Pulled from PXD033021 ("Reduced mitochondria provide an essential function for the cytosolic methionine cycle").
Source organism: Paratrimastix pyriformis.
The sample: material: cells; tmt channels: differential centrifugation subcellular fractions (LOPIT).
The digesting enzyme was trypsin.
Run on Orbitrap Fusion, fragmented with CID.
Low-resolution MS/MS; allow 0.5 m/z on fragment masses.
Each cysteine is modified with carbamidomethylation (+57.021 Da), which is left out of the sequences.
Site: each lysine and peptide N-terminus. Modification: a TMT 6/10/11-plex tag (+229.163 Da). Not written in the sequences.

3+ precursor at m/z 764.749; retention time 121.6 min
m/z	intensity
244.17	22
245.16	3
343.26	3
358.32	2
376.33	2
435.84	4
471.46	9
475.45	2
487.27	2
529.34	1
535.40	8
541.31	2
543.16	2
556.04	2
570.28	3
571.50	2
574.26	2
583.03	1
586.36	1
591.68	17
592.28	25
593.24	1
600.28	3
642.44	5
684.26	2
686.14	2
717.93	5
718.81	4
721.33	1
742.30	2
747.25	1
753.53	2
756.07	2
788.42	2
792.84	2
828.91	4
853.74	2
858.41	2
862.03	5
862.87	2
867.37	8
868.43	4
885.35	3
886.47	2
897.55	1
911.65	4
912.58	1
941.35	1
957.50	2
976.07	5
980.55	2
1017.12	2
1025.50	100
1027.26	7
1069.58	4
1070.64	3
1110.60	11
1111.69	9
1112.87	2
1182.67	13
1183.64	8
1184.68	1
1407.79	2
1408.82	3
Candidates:
  QQQQQAQLPQPAFVQVPQ, very high
Modified residues: only the fixed ones
Molecular formula: C99[13C]4H163N28[15N]O30
Calculated monoisotopic mass: 2291.2225 Da
Explained intensity: 65%
Measured neutral mass: 2291.225 Da
Specificity: one end was not made by the enzyme
Residues the ladder does not order: Q1-Q7, P9-Q10, P11-F13, P17-Q18
Identified fragments:
b16++ 1025.50
b8++ 592.28
y2+ 244.17
b8+ 1182.67
y10+ 1110.60
y10+ M+1 1111.69
b6++ or y4+ 471.46
y8-H2O+ 867.37
b8+ M+1 1183.64
b13++ 862.03
b7+ 1069.58
b14++ 911.65
y8+ 885.35
y5+ 570.28
b7+ M+1 1070.64
y3+ 343.26
y8+ M+1 886.47
b10+ 1407.79